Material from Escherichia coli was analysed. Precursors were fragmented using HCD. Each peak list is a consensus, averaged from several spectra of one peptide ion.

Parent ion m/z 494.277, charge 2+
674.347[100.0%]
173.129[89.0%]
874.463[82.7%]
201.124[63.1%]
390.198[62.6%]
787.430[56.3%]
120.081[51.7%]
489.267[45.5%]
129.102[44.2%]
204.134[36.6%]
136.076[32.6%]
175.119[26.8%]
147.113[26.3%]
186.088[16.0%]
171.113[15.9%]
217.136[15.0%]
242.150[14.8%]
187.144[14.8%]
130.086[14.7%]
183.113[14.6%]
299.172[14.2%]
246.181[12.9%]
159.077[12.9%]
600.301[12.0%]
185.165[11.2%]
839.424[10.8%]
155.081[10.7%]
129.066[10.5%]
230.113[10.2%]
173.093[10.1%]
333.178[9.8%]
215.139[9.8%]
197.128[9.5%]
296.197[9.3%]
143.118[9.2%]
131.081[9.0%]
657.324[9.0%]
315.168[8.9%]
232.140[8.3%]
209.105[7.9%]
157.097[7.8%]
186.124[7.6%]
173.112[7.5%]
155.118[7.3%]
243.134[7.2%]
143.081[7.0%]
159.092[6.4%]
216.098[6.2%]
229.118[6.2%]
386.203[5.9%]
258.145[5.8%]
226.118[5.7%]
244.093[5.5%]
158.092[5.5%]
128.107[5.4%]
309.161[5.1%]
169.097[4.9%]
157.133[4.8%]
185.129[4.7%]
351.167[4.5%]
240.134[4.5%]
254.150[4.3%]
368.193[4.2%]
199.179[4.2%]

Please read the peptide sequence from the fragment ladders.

The neutral mass of the precursor (m/z 494.277, 2+) is 986.539 Da.

Series: y; read from: C-terminus; start: water plus a proton (19.018):
y1 147.113: +128.095 = K
y2 204.134: +57.021 = G
y3 333.178: +129.044 = E
y4 390.198: +57.020 = G
y5 489.267: +99.069 = V
y7 674.347: +185.080 = possibly A + N, or G + Q
y8 787.430: +113.083 = L/I
y9 874.463: +87.033 = S
Whole peptide (MH+) minus the last y ion: 113.08 = L/I

Together the steps give LSL(185.080 Da)VGEGK, with each open stretch written as its mass. Mass does not tell L from I, so L stands for either.

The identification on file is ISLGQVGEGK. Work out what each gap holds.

185.080 = GQ (calculated 185.080)
Calculated mass 986.540 Da; observed 986.539 Da.

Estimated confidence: 0.99
Peak labels: y7 674.347, a2 173.129, y9 874.463, b2 201.124, y4 390.198, y8 787.430, y5 489.267, y1-18 129.102, y2 204.134, y1 147.113, int(GQ) 186.088, int(LG) 171.113, y1-17 130.086, b2-18 183.113, int(LGQ) 299.172, y6-17 600.301, y3 333.178, b3-18 296.197, int(LG-28) 143.118, y7-17 657.324, y3-18 315.168, int(VG) 157.097, y2-18 186.124, int(SLGQ) 386.203, int(SLG) 258.145, int(GEG) 244.093, int(GQ-28) 158.092, int(SLG-18) 240.134